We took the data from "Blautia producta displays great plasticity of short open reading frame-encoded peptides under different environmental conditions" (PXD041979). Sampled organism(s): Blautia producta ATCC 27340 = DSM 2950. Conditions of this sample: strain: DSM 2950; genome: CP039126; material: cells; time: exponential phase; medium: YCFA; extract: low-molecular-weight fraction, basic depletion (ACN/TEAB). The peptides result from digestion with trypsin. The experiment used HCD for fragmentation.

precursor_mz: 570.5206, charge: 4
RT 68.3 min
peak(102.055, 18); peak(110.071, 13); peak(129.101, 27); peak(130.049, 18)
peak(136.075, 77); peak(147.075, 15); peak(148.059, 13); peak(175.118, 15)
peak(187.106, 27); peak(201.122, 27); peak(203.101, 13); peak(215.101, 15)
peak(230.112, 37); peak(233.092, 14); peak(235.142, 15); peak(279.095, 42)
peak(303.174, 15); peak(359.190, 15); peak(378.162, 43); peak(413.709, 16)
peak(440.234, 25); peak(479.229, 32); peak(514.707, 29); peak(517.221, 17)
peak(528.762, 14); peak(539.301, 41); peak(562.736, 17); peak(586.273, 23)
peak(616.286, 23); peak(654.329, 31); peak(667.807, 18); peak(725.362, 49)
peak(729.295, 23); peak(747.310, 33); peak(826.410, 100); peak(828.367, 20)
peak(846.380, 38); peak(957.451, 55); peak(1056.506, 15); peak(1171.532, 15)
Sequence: TEKEDGSVVYDVMTADVHQR
Posterior probability: 99%
Other contenders: none
Modifications: none
Theoretical neutral mass: 2278.0536 Da
Backbone bonds with an ion: 14 of 19
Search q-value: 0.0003
From protein: Uncharacterized protein (GXM18_23005, A0ABX6JD32)
Species: Blautia producta
Neutral mass: 2278.053 Da
Stretches of unproven order: T1-K3, E4-S7
Marked peaks: 102.055 immonium E, 110.071 immonium H, 136.075 immonium Y, 175.118 y1, 187.106 SV internal, 203.101 a2, 215.101 DV internal, 233.092 MT internal, 279.095 YD internal, 303.174 y2, 359.190 b3, 378.162 VYD internal, 413.709 y7++, 440.234 y3, 479.229 y8++, 528.762 y9++, 539.301 y4, 586.273 y10++, 654.329 y5, 667.807 y11++, 725.362 y6, 729.295 b7-H2O, 747.310 b7, 826.410 y7, 828.367 b8-H2O, 846.380 b8, 957.451 y8